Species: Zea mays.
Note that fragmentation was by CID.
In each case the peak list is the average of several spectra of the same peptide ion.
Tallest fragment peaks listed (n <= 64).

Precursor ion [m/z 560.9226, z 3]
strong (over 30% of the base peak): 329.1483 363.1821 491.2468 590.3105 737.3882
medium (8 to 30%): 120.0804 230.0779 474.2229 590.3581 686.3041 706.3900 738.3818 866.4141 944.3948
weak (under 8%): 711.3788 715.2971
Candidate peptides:
- NDVVEEEEFVQGMR, probability 99%
Elemental formula: C70H109N19O27S
Matched intensity: 90%
Cleavages seen: 8 of 13
Fragment matches:
immonium F 120.0804
b2 230.0779
b3 329.1483
y3 363.1821
y4-17 474.2229
y4 491.2468
y5 590.3105
b6 686.3041
y6 737.3882
y6 isotope 738.3818
y7 866.4141
b8 944.3948